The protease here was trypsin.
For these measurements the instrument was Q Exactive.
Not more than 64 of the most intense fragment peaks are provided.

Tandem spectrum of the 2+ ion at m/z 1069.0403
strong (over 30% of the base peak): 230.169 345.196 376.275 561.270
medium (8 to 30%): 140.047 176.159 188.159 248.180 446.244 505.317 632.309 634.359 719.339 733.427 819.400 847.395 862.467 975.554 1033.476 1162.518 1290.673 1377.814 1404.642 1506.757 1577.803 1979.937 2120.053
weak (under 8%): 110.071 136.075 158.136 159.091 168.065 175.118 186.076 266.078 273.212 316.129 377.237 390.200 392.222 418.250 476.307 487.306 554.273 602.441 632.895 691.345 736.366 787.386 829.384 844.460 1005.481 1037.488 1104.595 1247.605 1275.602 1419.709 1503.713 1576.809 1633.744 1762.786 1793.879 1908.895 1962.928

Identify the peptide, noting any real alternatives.
[+229.1629]-DTDASQWEIEVEEK[+229.1629] (confident)

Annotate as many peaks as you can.
159.091 = imm W, 230.169 = whole tag, 316.129 = int. WE, 345.196 = b1, 376.275 = y1, 418.250 = a2, 446.244 = b2, 487.306 = y2-H2O, 505.317 = y2, 561.270 = b3, 632.309 = b4, 634.359 = y3, 691.345 = a5, 719.339 = b5, 733.427 = y4, 819.400 = a6, 829.384 = b6-H2O, 844.460 = y5-H2O, 847.395 = b6, 862.467 = y5, 975.554 = y6, 1005.481 = a7, 1033.476 = b7, 1104.595 = y7, 1162.518 = b8, 1247.605 = a9, 1275.602 = b9, 1290.673 = y8, 1404.642 = b10, 1503.713 = b11, 1576.809 = y11

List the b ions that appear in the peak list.
b1, b2, b3, b4, b5, b6, b7, b8, b9, b10 and b11.